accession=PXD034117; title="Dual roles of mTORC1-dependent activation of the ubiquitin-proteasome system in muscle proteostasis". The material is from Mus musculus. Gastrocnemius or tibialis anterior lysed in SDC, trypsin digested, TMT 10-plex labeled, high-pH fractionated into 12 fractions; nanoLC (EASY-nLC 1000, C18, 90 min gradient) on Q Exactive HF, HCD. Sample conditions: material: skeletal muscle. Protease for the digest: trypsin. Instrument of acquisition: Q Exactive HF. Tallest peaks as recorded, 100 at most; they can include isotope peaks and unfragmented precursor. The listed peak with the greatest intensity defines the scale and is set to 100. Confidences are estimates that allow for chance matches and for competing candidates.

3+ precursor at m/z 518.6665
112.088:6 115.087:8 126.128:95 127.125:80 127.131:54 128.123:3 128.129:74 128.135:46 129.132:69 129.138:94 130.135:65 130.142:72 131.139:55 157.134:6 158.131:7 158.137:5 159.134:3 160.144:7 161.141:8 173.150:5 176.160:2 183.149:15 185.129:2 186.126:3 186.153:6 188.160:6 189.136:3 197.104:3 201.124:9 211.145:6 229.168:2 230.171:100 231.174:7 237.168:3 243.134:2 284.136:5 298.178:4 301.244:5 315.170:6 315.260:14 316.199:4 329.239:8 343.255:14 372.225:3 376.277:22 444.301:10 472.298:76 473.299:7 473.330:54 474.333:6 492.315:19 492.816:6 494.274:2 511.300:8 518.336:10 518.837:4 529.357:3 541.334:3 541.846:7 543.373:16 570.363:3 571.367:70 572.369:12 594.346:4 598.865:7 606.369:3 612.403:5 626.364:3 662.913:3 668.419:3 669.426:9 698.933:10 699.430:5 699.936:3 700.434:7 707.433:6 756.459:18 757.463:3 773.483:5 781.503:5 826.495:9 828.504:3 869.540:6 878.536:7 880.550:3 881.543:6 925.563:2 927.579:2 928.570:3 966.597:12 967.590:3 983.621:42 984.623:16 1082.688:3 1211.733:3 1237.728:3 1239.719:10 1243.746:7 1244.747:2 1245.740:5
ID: (tmt)-IEVPISGRPK(tmt)
P(correct): 99%
Not ruled out: none found
Molecular formula: C65[13C]8H126N16[15N]2O18
Monoisotopic mass: 1552.9707 Da
Precursor error: +4.5 ppm
Share of listed intensity explained: 85%
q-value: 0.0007
Precursor neutral mass: 1552.978 Da
Interpreted peaks: 230.171 cleaved tag | 126.128 tag reporter | 129.138 tag reporter | 127.125 tag reporter | 472.298 b2+ | 128.129 tag reporter | 130.142 tag reporter | 571.367 b3+ | 129.132 tag reporter | 130.135 tag reporter | 131.139 tag reporter | 473.330 y2+ | 127.131 tag reporter | 128.135 tag reporter | 983.621 y7+ | 376.277 y1+ | 492.315 y7++ | 756.459 y5-NH3+ | 543.373 a3+ | 984.623 y7+ 13C | 183.149 int PI-CO | 343.255 b1+ | 315.260 a1+ | 572.369 b3+ 13C | 966.597 y7-NH3+ | 444.301 a2+ | 669.426 y4-NH3+ | 201.124 int IS | 511.300 int PISGR | 473.299 b2+ 13C | 541.846 y8++ | 231.174 cleaved tag 13C | 474.333 y2+ 13C | 492.816 y7++ 13C | 211.145 int PI | 112.088 immonium R-NH3 | 869.540 y6-NH3+ | 781.503 b5+ | 773.483 y5+ | 612.403 y3-NH3+ | 298.178 int PIS | 606.369 y9++ | 237.168 y2++ | 757.463 y5-NH3+ 13C | 1082.688 y8+ | 668.419 b4+ | 541.334 b8++ | 1211.733 y9+ | 128.123 tag reporter | 925.563 b7+